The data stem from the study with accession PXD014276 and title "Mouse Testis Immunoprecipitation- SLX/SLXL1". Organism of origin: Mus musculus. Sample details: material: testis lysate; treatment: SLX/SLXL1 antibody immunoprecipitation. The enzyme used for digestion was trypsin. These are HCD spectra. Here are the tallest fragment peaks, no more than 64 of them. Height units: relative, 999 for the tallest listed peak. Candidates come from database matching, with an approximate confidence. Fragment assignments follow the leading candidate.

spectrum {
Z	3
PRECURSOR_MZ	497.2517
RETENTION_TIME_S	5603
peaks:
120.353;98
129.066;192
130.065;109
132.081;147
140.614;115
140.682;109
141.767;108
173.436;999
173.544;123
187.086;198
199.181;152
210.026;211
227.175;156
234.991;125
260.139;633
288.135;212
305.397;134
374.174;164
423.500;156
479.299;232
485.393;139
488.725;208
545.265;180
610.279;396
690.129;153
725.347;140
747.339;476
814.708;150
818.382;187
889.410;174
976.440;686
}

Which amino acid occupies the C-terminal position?
Arginine, R.

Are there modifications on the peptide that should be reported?
Yes (carbamidomethylation on C9).

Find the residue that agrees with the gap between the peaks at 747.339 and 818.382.
Difference 71.043, in line with alanine (A) (residue mass 71.037).

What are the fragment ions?
199.181 -> LL-CO internal, 227.175 -> LL internal, 260.139 -> a2, 288.135 -> b2, 374.174 -> y5(2+), 488.725 -> y8(2+), 545.265 -> y9(2+), 610.279 -> y4, 747.339 -> y5, 818.382 -> y6, 889.410 -> y7, 976.440 -> y8

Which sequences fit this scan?
1. TWLLSAAHC(+57.02)FQR	confident, 99%

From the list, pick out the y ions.
y4, y5, y6, y7, y8 and y9.

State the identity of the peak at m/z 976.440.
The peak at m/z 976.440 is y8: the last 8 residues (SAAHCFQR), charge 1+.

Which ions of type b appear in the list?
b2.

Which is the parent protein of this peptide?
Inactive serine protease 39 (Prss39, O70169), residues 101 to 112.